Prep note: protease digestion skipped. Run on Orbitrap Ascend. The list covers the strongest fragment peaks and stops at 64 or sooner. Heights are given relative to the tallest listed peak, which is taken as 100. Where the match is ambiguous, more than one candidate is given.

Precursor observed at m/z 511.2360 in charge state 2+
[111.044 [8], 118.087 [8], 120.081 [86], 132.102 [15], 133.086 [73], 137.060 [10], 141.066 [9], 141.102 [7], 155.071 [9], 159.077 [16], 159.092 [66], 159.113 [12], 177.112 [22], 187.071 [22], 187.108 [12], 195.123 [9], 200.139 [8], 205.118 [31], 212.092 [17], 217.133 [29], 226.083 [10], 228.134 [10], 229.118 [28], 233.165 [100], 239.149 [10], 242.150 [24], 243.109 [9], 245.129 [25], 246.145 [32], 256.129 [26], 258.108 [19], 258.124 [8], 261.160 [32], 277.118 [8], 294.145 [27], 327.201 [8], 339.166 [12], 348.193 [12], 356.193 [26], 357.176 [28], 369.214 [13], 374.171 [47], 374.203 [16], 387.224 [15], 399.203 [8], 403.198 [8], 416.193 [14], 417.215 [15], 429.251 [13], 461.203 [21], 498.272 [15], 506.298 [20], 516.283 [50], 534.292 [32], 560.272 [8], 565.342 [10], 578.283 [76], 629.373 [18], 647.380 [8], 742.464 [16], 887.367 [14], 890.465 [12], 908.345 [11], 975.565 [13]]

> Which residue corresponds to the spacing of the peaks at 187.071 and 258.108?
With a residue mass of 71.037, alanine (A) matches the gap of 71.037.

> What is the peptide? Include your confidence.
GEAWPFESV (firm)

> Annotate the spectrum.
118.09: y1
120.08: immonium F
159.08: a2
159.09: immonium W
187.07: b2
187.11: y2-H2O
205.12: y2
258.11: b3
374.17: internal PFE
461.20: internal PFES
560.27: y5-H2O
578.28: y5

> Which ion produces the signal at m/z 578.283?
m/z 578.283 is assigned as y5, that is, the last 5 residues (PFESV), charge 1+.

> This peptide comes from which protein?
Coiled-coil domain-containing protein 9 (CCDC9, Q9Y3X0), residues 523 to 531.

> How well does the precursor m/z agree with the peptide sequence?
The calculated m/z equals 511.2349; accordingly, the error equals +2.1 ppm.